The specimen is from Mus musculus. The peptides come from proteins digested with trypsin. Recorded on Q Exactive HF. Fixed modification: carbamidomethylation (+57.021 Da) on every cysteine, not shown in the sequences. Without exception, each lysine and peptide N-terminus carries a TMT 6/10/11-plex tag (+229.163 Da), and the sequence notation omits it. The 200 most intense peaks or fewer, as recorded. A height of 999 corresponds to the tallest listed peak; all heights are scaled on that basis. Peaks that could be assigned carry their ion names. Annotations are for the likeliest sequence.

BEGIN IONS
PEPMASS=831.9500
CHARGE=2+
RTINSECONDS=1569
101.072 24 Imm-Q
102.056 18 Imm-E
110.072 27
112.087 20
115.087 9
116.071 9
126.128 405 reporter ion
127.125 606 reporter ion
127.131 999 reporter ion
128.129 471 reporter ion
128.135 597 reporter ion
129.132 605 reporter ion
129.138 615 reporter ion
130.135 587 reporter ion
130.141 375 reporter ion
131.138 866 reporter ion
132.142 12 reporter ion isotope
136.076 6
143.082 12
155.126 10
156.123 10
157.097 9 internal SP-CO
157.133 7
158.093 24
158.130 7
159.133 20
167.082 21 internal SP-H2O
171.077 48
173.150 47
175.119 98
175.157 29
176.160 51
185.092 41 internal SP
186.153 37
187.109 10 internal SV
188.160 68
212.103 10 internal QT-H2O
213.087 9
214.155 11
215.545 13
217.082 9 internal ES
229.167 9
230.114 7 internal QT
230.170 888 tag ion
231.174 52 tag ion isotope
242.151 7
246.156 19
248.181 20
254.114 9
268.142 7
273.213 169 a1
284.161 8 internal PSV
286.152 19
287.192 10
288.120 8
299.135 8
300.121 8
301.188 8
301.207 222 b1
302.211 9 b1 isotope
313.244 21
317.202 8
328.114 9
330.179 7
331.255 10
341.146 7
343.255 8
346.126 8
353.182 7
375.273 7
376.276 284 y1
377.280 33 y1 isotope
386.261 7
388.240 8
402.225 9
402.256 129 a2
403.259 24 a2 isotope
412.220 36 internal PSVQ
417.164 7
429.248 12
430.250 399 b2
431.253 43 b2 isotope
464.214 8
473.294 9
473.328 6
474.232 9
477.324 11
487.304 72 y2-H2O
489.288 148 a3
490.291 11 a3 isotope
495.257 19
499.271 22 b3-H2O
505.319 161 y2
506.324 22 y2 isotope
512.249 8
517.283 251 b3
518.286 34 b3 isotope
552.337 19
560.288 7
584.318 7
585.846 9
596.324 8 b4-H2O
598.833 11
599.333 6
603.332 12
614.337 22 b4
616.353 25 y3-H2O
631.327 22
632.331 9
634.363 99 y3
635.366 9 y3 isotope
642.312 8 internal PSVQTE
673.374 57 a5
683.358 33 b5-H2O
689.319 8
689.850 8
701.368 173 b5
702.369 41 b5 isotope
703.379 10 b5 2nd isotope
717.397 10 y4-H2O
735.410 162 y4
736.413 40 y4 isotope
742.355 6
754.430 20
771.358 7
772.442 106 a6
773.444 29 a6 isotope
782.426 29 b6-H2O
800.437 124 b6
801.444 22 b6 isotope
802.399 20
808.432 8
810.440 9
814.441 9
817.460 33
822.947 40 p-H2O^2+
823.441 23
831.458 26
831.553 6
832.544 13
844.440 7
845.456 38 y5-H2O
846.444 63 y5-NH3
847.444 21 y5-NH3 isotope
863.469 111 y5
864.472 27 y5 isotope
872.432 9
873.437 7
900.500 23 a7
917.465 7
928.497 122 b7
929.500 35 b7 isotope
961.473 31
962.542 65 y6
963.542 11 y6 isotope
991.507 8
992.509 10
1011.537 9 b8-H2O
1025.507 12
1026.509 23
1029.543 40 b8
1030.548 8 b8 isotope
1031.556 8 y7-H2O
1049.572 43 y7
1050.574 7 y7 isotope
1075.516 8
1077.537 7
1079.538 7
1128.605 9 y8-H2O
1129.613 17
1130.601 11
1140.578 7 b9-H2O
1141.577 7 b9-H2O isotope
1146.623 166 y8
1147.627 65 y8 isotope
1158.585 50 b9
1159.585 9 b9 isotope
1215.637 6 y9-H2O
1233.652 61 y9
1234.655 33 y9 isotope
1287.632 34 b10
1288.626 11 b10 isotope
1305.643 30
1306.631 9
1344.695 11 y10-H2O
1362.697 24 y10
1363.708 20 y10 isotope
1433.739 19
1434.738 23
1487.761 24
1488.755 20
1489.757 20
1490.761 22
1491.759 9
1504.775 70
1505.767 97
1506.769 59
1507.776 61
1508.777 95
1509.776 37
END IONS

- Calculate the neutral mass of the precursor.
  M = (m/z − 1.00728) × 2 = 1661.885 Da.

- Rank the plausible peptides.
  AESPSVQTEEK 0.90

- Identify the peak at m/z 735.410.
  m/z 735.410 is identified as y4, representing the last 4 residues (TEEK), charge 1+.

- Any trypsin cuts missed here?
  Missed sites: 0.

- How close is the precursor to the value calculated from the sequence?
  The calculated value is m/z 831.9512, and the resulting error is -1.4 ppm.